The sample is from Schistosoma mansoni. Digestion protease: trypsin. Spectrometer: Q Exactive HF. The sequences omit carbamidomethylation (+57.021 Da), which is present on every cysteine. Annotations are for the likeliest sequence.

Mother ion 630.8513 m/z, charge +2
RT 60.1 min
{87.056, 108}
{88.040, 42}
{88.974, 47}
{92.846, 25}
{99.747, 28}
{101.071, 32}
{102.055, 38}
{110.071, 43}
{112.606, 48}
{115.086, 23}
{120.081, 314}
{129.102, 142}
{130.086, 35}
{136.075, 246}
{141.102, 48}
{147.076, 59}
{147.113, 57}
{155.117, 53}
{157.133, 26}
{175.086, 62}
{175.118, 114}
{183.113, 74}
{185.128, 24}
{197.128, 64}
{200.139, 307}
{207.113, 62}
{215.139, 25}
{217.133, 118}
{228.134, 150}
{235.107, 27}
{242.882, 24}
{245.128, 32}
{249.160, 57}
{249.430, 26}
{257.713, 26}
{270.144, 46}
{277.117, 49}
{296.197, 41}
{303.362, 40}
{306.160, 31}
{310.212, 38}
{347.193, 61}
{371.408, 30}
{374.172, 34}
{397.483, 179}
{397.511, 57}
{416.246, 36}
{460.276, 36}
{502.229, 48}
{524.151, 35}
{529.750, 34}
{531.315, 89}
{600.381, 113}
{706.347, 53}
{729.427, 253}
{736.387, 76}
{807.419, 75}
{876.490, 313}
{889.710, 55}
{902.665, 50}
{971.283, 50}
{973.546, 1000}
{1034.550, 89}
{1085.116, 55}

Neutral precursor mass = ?
1259.688 Da, found by subtracting 1.00728 from the m/z and multiplying the difference by 2.

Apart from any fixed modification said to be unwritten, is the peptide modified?
No, nothing to report.

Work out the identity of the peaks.
175.118: y(1)+
600.381: y(5)+
729.427: y(6)+
876.490: y(7)+
973.546: y(8)+
270.144: b(3)-H2O+
147.076: a(2)+
374.172: int. PFE
502.229: int. PFEQ
101.071: immonium Q
102.055: immonium E
120.081: immonium F

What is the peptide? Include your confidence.
- SSIPFEQIALR | 98%

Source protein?
Vacuolar protein sorting-associated protein 18 homolog (A0A3Q0KNL0), residues 543 to 553.

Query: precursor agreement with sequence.
The calculated m/z is 630.8510, so the error is +0.5 ppm.